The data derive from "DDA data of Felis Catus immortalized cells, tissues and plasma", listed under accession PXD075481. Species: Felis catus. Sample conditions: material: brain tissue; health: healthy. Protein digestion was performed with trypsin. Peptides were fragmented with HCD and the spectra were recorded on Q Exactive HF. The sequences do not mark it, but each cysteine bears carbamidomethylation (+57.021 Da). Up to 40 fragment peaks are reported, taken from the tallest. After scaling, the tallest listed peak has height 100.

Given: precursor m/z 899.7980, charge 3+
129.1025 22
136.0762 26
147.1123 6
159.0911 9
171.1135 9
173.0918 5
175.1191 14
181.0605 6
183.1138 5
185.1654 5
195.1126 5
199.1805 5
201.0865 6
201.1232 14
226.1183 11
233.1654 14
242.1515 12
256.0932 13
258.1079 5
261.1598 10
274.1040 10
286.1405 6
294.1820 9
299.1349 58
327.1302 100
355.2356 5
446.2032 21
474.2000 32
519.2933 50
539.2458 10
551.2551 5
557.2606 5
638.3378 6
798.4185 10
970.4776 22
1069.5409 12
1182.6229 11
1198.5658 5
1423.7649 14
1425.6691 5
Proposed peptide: (pyro)-QSGAFLSTSEGLILQLVGDAAHPQFK
P(correct): 0.90
Other candidates: n/a
Mods: cyclisation to pyroglutamate on the N-terminus; Chemical formula: C122H189N31O38; Calculated mass: 2696.3810 Da; Error: -3.3 ppm; Explained intensity: 81%; Cleavages seen: 11 of 25; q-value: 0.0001; Observed mass: 2696.372 Da; Order not fixed by the main ion series: Q1-G3, L6-I13, L14-Q15, G18-D19, A20-H22, P23-Q24
Peak labels:
129.1025 22 y1-H2O
136.0762 26 unknown
147.1123 6 y1
159.0911 9 unknown
171.1135 9 internal GL
173.0918 5 unknown
175.1191 14 unknown
181.0605 6 b2-H2O
183.1138 5 internal LS-H2O
185.1654 5 unknown
195.1126 5 unknown
199.1805 5 unknown
201.0865 6 unknown
201.1232 14 internal LS
226.1183 11 internal PQ
233.1654 14 internal FL-CO
242.1515 12 internal LQ
256.0932 13 b3
258.1079 5 internal DAA
261.1598 10 internal FL
274.1040 10 internal SEG
286.1405 6 unknown
294.1820 9 y2
299.1349 58 a4
327.1302 100 b4
355.2356 5 internal ILQ
446.2032 21 a5
474.2000 32 b5
519.2933 50 y4
539.2458 10 unknown
551.2551 5 unknown
557.2606 5 unknown
638.3378 6 unknown
798.4185 10 y7
970.4776 22 y9
1069.5409 12 y10
1182.6229 11 y11
1198.5658 5 unknown
1423.7649 14 y13
1425.6691 5 unknown